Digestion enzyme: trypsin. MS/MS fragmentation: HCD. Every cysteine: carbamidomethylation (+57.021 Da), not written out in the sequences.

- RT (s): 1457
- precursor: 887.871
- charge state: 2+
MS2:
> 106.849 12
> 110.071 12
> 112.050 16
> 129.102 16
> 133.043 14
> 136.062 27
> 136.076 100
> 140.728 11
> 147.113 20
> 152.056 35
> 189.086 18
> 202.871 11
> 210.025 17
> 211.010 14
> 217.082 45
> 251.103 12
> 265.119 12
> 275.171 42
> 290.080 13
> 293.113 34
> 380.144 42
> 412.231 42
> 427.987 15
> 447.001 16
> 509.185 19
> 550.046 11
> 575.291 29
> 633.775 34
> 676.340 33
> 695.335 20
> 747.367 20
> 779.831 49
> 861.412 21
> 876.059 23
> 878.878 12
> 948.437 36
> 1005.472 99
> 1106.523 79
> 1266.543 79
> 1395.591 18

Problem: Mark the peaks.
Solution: [(147.113, "y1"), (275.171, "y3"), (412.231, "y4"), (575.291, "y5"), (676.340, "y6"), (747.367, "y7"), (861.412, "y8"), (948.437, "y9"), (1005.472, "y10"), (1106.523, "y11"), (1266.543, "y12"), (633.775, "y12^2+"), (1395.591, "y13"), (779.831, "y14^2+"), (217.082, "b2"), (380.144, "b3"), (509.185, "b4"), (129.102, "y1-H2O"), (189.086, "a2"), (878.878, "precursor-H2O^2+"), (265.119, "int(TY)"), (290.080, "int(EC)"), (293.113, "int(YE)"), (110.071, "immonium H"), (133.043, "immonium C(cam)"), (136.076, "immonium Y")]

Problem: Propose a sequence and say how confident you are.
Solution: TDYECTGSNATYHGAK
Conf.: very high

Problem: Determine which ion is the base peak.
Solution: At m/z 136.076: immonium Y, corresponding to the immonium ion of tyrosine.

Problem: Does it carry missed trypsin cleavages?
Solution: Missed cleavages: none.

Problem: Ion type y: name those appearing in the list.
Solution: y1, y3, y4, y5, y6, y7, y8, y9, y10, y11, y12, y13 and y14.